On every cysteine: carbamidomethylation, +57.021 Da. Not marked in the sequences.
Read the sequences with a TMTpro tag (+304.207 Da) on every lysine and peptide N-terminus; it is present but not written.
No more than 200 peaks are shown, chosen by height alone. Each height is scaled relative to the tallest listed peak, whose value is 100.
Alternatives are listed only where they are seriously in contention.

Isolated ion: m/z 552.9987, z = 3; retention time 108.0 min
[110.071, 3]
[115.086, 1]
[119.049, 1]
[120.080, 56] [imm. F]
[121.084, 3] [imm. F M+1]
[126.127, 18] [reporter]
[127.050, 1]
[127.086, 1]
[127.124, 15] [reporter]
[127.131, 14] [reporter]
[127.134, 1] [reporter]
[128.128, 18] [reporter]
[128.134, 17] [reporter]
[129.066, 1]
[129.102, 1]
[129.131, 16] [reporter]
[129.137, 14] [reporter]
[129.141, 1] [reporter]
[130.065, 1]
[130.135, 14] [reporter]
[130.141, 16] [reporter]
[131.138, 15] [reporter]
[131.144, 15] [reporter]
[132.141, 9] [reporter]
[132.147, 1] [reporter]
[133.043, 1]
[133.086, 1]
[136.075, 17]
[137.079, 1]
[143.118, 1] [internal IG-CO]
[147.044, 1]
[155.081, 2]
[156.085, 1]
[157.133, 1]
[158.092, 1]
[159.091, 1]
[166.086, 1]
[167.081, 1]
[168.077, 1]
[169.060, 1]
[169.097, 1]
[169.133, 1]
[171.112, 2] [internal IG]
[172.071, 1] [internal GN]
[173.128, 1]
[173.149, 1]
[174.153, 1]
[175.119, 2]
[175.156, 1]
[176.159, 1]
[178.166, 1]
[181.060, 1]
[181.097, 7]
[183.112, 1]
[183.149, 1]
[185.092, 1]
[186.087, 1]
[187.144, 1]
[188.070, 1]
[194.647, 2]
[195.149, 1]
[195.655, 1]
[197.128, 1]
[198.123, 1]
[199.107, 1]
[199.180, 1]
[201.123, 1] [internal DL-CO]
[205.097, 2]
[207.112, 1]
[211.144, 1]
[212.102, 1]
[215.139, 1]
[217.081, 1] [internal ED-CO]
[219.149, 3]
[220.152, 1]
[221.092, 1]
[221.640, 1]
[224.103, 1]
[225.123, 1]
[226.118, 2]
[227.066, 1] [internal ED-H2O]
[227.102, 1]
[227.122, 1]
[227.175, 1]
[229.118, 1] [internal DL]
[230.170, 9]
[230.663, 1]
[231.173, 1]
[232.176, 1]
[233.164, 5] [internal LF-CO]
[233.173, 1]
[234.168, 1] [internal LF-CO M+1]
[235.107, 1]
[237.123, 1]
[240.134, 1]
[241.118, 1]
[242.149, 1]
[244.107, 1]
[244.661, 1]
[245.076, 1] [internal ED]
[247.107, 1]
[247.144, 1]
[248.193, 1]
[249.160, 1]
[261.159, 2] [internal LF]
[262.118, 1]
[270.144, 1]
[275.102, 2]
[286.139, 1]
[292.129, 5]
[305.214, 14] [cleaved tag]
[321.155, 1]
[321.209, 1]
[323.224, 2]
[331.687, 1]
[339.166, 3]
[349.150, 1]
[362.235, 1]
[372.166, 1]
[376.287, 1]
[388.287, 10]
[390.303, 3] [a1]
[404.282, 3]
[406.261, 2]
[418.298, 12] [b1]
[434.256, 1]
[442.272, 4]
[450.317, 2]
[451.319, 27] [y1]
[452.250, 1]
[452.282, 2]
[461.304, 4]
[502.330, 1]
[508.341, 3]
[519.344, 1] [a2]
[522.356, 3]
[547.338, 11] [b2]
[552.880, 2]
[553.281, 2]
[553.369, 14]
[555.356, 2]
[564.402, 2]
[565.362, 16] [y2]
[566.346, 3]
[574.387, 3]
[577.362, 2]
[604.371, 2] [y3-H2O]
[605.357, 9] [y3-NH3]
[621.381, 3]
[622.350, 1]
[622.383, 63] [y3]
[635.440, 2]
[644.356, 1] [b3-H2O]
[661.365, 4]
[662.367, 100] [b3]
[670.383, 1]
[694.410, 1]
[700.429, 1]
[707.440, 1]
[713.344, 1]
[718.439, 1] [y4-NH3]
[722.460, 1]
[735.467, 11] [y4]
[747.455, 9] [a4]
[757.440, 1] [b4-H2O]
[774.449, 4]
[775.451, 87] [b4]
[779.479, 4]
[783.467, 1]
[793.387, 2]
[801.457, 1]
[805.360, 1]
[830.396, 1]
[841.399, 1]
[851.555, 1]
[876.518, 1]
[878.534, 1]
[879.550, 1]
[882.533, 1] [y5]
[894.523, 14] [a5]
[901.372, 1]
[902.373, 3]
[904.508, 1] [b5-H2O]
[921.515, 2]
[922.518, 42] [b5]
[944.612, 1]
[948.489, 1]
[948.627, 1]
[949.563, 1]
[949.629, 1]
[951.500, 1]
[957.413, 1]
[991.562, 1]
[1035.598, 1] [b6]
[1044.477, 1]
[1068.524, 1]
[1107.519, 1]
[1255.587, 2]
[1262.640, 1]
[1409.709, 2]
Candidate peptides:
1) LEDLFIGNK - 0.99
Mods: only the fixed ones
Share of listed intensity explained: 76%
Order taken from the database: none

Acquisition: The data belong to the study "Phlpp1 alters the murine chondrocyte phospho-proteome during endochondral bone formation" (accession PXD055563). The sample material stems from Mus musculus. Sample conditions: material: chondrocytes; extract: total protein (unenriched); fraction: 01. The digestion used trypsin. Instrument of acquisition: Orbitrap Fusion Lumos.